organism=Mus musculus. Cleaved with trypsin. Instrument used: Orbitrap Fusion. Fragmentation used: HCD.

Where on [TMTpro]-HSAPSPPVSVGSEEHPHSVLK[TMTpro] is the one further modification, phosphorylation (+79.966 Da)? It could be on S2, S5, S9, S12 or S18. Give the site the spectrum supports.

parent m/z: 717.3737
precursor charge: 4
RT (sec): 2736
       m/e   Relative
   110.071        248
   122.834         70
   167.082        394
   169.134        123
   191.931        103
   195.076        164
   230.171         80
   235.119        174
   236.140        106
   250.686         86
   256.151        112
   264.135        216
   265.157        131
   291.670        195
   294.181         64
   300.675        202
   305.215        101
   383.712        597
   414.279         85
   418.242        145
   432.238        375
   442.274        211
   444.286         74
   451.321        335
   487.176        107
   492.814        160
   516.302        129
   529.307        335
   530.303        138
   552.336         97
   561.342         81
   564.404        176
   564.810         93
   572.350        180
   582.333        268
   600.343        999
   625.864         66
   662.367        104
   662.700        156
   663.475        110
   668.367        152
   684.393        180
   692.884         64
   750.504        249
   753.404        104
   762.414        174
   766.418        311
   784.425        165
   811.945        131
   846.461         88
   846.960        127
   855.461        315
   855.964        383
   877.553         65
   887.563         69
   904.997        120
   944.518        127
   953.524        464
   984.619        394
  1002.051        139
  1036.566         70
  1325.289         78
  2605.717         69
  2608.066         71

The site that agrees with b3++ at 300.675, b2 at 529.307 and b3 at 600.343 is S5 and not S2. Looking at y16+++ at 668.367, y13++ at 855.461 and y15++ at 953.524, the match is with S5, not with S9. Take y11++ at 762.414, y13++ at 855.461 and y15++ at 953.524: this evidence fits S5 and not S12. The peptide is [TMTpro]-HSAPS[Phospho]PPVSVGSEEHPHSVLK[TMTpro], with the modification on S5.

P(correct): 99%
Peaks accounted for:
451.321 y1 +K[TMTpro]
564.404 y2 +L
663.475 y3 +V
750.504 y4 +S
887.563 y5 +H
444.286 y5++
984.619 y6 +P
492.814 y6++
561.342 y7++ +H
625.864 y8++ +E
762.414 y11++ +GSE
811.945 y12++ +V
855.461 y13++ +S
904.997 y14++ +V
953.524 y15++ +P
1002.051 y16++ +P
668.367 y16+++
442.274 b1 +[TMTpro]-H
529.307 b2 +S
265.157 b2++
600.343 b3 +A
300.675 b3++
552.336 y7-H2O++
753.404 y11-H2O++
846.461 y13-H2O++
944.518 y15-H2O++
1036.566 y17-H3PO4++
256.151 b2-H2O++
582.333 b3-H2O
291.670 b3-H2O++
766.418 b5-H3PO4
383.712 b5-H3PO4++
432.238 b6-H3PO4++
530.303 b8-H3PO4++
414.279 a1
572.350 a3
692.884 p-H3PO4++++
235.119 int. HP
294.181 int. PPV
110.071 imm H
305.215 whole tag
846.960 y13-H2O++ isotope
855.964 y13++ isotope